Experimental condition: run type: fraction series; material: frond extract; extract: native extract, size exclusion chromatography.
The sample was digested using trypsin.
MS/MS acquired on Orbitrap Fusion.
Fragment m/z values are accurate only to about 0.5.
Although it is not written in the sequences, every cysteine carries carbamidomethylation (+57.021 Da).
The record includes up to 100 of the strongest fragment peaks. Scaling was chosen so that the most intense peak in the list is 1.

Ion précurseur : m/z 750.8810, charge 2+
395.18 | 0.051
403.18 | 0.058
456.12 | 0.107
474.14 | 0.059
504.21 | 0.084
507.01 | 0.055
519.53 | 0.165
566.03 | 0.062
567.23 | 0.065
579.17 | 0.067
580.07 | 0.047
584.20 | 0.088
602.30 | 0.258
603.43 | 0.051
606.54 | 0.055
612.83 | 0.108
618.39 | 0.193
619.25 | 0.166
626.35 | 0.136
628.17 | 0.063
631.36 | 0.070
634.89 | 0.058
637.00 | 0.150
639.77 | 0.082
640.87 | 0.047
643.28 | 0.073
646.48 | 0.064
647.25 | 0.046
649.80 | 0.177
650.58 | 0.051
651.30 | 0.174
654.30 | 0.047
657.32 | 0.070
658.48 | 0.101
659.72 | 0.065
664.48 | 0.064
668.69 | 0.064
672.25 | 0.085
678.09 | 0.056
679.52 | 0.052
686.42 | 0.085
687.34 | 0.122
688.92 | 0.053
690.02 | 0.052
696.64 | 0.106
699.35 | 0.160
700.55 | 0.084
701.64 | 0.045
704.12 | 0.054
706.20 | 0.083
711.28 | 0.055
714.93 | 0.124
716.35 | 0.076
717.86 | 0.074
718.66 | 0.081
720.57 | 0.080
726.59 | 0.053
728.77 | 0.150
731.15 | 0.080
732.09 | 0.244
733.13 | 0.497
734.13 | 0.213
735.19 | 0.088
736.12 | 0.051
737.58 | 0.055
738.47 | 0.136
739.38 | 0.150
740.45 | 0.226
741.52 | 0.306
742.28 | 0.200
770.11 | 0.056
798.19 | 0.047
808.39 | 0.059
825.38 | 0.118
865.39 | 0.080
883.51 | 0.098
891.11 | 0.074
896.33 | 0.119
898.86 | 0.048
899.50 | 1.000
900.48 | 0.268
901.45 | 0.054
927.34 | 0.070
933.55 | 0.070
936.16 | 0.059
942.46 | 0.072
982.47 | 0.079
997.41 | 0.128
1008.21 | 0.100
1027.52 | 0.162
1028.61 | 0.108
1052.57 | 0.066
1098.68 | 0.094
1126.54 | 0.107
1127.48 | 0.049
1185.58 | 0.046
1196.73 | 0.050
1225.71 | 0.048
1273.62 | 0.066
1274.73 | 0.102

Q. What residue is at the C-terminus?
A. Lysine, i.e. K.

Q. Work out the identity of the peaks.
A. 618.39 is y5, 899.50 is y8 +PAL, 1027.52 is y9 +Q, 1098.68 is y10 +A, 1185.58 is y11 +S, 403.18 is b4, 474.14 is b5 +A, 602.30 is b6 +Q, 699.35 is b7 +P, 883.51 is b9 +AL, 982.47 is b10 +V, 1225.71 is b12 +EN, 584.20 is b6-H2O, 865.39 is b9-H2O, 741.52 is p-H2O²⁺, 603.43 is b6+i, 900.48 is y8+i, 1028.61 is y9+i

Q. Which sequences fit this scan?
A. SDLSAQPALVENEK
Match confidence: near certain, 99%
Close rivals: none